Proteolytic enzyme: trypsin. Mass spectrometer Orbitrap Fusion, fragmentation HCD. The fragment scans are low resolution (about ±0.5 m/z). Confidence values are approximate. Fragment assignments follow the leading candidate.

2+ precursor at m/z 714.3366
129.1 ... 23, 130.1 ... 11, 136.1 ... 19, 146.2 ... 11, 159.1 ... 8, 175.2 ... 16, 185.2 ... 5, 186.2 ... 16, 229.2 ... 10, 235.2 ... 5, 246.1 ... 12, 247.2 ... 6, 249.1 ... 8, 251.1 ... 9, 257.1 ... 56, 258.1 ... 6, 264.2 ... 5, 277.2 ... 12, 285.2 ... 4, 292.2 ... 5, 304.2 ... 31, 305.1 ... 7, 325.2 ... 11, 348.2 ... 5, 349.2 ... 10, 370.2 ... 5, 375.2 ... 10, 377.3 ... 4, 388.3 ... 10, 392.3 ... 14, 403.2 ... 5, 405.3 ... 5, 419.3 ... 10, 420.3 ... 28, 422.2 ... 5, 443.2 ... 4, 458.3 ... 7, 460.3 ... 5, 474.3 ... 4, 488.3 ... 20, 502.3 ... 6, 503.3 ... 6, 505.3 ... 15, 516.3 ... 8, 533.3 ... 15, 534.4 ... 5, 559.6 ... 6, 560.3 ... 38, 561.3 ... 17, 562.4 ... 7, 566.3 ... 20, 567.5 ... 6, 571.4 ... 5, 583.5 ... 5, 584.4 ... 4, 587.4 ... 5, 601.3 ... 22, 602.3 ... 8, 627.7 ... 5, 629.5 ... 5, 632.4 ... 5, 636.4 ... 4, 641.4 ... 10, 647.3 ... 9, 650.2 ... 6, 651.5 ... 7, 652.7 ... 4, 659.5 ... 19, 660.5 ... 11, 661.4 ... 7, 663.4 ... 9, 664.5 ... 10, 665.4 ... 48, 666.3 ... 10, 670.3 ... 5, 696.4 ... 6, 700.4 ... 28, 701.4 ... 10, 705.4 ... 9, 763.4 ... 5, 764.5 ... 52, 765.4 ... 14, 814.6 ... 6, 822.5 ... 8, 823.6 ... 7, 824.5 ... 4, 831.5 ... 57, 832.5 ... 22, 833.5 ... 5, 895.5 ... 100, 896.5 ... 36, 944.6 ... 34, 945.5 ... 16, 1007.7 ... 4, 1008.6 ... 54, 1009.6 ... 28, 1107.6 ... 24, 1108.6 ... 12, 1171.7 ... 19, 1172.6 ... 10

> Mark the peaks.
175.2 is y(1) +R | 304.2 is y(2) +E | 419.3 is y(3) +D | 566.3 is y(4) +M[Oxidation] | 665.4 is y(5) +V | 764.5 is y(6) +V | 895.5 is y(7) +M | 1008.6 is y(8) +L | 1171.7 is y(9) +Y | 129.1 is b(2) +AG | 257.1 is b(3) +Q | 420.3 is b(4) +Y | 533.3 is b(5) +L | 664.5 is b(6) +M | 763.4 is b(7) +V | 403.2 is b(4)-NH3 | 516.3 is b(5)-NH3 | 1107.6 is b(10)-NH3 | 229.2 is a(3) | 392.3 is a(4) | 636.4 is a(6) | 647.3 is b(6)-NH3 or y(5)-H2O | 705.4 is p-H2O 2+ | 136.1 is immonium Y | 534.4 is b(5) isotope | 567.5 is y(4) isotope | 666.3 is y(5) isotope | 765.4 is y(6) isotope | 896.5 is y(7) isotope | 1108.6 is b(10)-NH3 isotope | 1172.6 is y(9) isotope

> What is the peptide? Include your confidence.
AGQYLMVVM[Oxidation]DER, probability 0.99